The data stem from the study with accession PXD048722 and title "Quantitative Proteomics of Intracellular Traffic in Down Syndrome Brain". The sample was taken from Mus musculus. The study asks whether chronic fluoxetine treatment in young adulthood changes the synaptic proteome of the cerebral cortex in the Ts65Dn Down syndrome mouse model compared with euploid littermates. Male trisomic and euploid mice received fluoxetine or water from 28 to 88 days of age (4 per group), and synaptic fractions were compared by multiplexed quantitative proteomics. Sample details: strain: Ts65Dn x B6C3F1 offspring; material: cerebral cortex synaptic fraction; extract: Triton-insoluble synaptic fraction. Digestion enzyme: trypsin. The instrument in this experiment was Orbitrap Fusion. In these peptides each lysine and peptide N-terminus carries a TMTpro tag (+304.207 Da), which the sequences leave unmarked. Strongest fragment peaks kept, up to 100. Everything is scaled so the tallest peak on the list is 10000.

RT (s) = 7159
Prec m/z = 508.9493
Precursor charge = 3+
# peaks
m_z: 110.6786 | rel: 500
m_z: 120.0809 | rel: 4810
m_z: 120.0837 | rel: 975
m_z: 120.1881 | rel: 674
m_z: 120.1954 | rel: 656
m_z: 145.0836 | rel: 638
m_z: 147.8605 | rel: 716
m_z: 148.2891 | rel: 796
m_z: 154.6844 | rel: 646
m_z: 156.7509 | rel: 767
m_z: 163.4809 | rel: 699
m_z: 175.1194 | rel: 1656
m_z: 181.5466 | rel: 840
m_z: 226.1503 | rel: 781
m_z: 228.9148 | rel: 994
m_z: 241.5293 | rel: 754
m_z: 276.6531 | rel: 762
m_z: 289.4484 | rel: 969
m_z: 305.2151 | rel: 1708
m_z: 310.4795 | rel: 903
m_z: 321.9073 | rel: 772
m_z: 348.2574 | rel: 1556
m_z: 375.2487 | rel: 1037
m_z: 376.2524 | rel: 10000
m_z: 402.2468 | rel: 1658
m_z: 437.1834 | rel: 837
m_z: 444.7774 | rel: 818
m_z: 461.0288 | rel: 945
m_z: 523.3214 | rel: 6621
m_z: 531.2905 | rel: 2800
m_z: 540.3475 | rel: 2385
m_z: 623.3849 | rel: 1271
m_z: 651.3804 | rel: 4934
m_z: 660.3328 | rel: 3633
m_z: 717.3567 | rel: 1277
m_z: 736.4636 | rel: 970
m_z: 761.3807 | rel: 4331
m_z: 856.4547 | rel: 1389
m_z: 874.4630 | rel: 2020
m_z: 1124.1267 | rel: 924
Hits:
1) AFQLTEENIR: 99%
Calculated monoisotopic mass: 1523.8268 Da
Bond coverage: 8 of 9
From protein: Poly(A) RNA polymerase, mitochondrial (Mtpap, Q9D0D3)
Protein positions: 199-208
Residues the ladder does not order: N8-I9
Fragment annotation:
175.1194 → y1+
402.2468 → y3+
531.2905 → y4+
660.3328 → y5+
761.3807 → y6+
874.4630 → y7+
376.2524 → b1+
523.3214 → b2+
651.3804 → b3+
856.4547 → y7-H2O+
348.2574 → a1+
623.3849 → a3+
120.0809 → imm. F
305.2151 → whole tag